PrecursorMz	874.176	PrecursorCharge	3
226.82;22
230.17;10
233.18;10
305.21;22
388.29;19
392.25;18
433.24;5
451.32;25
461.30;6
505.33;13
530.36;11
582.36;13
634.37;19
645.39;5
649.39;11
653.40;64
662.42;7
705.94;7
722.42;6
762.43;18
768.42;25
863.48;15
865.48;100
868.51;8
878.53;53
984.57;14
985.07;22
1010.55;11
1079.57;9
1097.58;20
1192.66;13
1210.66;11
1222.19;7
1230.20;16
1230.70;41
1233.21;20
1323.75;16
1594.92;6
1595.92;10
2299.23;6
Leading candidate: [TMTpro]-SIEQTFSIIK[TMTpro]PN[Deamidated]AMK[TMTpro] (firm)
Modified residues: a TMTpro tag on the N-terminus, a TMTpro tag on K10, deamidation on N12 and a TMTpro tag on K15 | Molecular formula: C100[13C]21H201N21[15N]6O33S | Calculated mass: 2619.5127 Da | Matched intensity: 75% | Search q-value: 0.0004 | Protein's organism: Bdellovibrio bacteriovorus | Residues whose order the peaks leave open: none
Peak labels: y1 at 451.32 | y2 at 582.36 | y3 at 653.40 | y4 at 768.42 | y5 at 865.48 | y5++ at 433.24 | y6++ at 649.39 | y7++ at 705.94 | b1 at 392.25 | b2 at 505.33 | b3 at 634.37 | b4 at 762.43 | b5 at 863.48 | b6 at 1010.55 | b7 at 1097.58 | b8 at 1210.66 | b9 at 1323.75 | b10++ at 878.53 | b12++ at 984.57 | y12-H2O++ at 985.07 | b7-H2O at 1079.57 | b8-H2O at 1192.66 | precursor-NH3+++ at 868.51 | K[TMTpro]P internal at 530.36 | K[TMTpro]PN[Deamidated] internal at 645.39 | tag ion at 305.21

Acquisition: Proteolysis was carried out with trypsin. For these measurements the instrument was Orbitrap Fusion Lumos.